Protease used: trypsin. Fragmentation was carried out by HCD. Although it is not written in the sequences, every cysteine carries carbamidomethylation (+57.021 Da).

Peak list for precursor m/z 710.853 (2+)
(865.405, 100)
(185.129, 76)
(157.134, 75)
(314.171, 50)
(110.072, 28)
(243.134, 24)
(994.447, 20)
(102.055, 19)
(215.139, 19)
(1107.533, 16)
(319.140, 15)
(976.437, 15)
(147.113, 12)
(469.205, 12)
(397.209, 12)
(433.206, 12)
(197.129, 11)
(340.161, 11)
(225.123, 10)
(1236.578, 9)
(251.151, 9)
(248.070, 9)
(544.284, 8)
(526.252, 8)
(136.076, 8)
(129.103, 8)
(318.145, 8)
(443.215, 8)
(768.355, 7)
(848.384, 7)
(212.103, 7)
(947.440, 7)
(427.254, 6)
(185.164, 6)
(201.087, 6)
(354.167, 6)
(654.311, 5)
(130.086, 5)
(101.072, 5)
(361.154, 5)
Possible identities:
1) ALELEPNQESYK: 99%
PTMs: none
Formula: C62H97N15O23
Calculated monoisotopic mass: 1419.6882 Da
Intensity explained: 82%
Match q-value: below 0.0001
Observed mass: 1419.691 Da
Residues the ladder does not order: A1-L2, S10-Y11
Fragment annotation: 101.072: imm(Q), 102.055: imm(E), 129.103: y1-H2O, 130.086: y1-NH3, 136.076: imm(Y), 147.113: y1, 157.134: a2, 185.129: b2, 212.103: internal PN, 215.139: internal LE-CO, 225.123: internal LE-H2O, 243.134: internal LE, 314.171: b3, 340.161: internal PNQ, 397.209: y3, 427.254: b4, 433.206: y7^2+, 469.205: internal EPNQ, 526.252: y4, 654.311: y5, 768.355: y6, 848.384: y7-NH3, 865.405: y7, 976.437: y8-H2O, 994.447: y8, 1107.533: y9, 1236.578: y10